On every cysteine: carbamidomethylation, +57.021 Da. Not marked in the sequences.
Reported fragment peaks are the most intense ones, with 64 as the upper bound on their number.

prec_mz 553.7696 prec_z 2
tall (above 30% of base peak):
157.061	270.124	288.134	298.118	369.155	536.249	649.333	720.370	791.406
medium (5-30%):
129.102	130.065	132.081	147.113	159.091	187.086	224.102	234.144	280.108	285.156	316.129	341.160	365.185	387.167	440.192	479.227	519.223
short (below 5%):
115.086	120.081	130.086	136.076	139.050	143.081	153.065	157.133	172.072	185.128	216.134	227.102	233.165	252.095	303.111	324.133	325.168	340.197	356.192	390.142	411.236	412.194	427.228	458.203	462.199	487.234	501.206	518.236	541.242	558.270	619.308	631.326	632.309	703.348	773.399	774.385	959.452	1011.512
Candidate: EWAALGNMSK [confident]
Modified residues: none
Formula: C48H75N13O15S
Theoretical neutral mass: 1105.5226 Da
Share of listed intensity explained: 77%
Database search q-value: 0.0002
Observed mass: 1105.525 Da
Residues the ladder does not order: E1-W2
Fragment assignments:
* 115.086 = int(AA-CO)
* 129.102 = y1-H2O
* 130.086 = y1-NH3
* 143.081 = int(AA)
* 147.113 = y1
* 157.133 = int(AL-CO)
* 159.091 = immonium W
* 172.072 = int(GN)
* 185.128 = int(AL)
* 216.134 = y2-H2O
* 234.144 = y2
* 285.156 = int(LGN)
* 288.134 = a2
* 298.118 = b2-H2O
* 303.111 = int(GNM)
* 316.129 = b2
* 325.168 = y6^2+
* 356.192 = int(ALGN)
* 365.185 = y3
* 369.155 = b3-H2O
* 387.167 = b3
* 390.142 = int(GNMS)
* 440.192 = b4-H2O
* 458.203 = b4
* 462.199 = y4-NH3
* 479.227 = y4
* 518.236 = y5-H2O
* 519.223 = y5-NH3
* 536.249 = y5
* 631.326 = y6-H2O
* 632.309 = y6-NH3
* 649.333 = y6
* 703.348 = y7-NH3
* 720.370 = y7
* 773.399 = y8-H2O
* 774.385 = y8-NH3
* 791.406 = y8

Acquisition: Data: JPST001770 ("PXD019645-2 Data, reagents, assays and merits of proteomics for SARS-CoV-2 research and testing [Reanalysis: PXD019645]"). Proteolysis: trypsin. Instrument for these spectra: Orbitrap Fusion Lumos.